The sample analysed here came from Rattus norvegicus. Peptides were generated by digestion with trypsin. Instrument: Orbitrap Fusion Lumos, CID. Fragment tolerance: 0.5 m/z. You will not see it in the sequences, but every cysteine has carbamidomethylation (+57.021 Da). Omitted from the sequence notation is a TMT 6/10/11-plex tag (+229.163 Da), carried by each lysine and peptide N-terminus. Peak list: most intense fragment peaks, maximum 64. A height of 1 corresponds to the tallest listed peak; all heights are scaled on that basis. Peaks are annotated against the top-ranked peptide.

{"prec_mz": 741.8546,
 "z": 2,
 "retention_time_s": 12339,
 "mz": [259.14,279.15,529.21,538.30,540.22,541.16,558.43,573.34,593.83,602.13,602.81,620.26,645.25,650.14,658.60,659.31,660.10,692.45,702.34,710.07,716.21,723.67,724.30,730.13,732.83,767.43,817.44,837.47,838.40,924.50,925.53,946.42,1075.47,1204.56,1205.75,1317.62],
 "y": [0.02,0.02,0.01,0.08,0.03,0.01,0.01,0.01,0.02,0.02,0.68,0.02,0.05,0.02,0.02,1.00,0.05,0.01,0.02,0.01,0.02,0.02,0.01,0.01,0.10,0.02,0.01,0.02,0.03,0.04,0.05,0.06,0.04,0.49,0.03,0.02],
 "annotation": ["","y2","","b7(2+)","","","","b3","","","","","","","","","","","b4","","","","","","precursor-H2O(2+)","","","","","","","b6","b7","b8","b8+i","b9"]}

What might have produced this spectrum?
#1 TLEEDEEELF [0.99]

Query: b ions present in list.
b3, b4, b6, b7, b8 and b9.

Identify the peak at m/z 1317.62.
m/z 1317.62 is labelled b9, which refers to the first 9 residues (TLEEDEEEL), charge 1+.

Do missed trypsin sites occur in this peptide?
Missed cleavages: none.